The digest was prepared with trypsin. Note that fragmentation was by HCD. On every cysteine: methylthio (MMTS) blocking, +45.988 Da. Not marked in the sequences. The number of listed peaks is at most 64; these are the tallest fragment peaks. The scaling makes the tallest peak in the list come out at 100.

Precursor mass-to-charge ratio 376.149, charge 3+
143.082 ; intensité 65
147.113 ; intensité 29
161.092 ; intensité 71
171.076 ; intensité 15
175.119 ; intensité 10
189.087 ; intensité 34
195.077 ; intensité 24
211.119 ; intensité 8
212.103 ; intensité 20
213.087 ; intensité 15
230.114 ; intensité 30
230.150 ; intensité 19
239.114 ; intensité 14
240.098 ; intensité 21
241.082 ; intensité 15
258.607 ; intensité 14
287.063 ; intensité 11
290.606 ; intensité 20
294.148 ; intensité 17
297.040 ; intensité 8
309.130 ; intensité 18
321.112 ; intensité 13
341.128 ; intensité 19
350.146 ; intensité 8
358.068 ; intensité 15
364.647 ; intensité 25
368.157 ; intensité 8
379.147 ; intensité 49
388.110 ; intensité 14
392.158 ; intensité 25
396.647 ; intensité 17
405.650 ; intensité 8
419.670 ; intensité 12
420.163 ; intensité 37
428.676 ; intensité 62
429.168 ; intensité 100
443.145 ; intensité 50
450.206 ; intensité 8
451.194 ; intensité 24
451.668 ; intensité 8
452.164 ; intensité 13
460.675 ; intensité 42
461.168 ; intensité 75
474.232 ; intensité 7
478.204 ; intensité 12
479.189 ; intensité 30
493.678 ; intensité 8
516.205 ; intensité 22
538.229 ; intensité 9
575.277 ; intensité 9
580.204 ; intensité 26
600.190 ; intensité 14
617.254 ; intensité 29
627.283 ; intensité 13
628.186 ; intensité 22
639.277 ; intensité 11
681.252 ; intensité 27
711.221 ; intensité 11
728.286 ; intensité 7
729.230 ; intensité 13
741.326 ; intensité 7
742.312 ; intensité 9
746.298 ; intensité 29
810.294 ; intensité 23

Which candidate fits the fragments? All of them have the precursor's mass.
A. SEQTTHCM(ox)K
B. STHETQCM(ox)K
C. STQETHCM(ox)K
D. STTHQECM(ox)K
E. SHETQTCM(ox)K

Best fit: C
Matched b and y ions: 7 for A, 4 for B, 10 for C, 4 for D and 4 for E.

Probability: 99%
Fragment assignments: 147.11 y(1) +K, 294.15 y(2) +M(ox), 443.15 y(3) +C, 580.20 y(4) +H, 290.61 y(4)++, 681.25 y(5) +T, 341.13 y(5)++, 810.29 y(6) +E, 405.65 y(6)++, 189.09 b(2) +ST, 230.15 y(2)-CH4SO, 379.15 y(3)-CH4SO, 516.21 y(4)-CH4SO, 258.61 y(4)-CH4SO++, 617.25 y(5)-CH4SO, 309.13 y(5)-CH4SO++, 746.30 y(6)-CH4SO, 396.65 y(6)-H2O++, 460.68 y(7)-H2O++, 461.17 y(7)-NH3++, 171.08 b(2)-H2O, 161.09 a(2), 350.15 int(ETH-H2O), 368.16 int(ETH), 388.11 int(THC)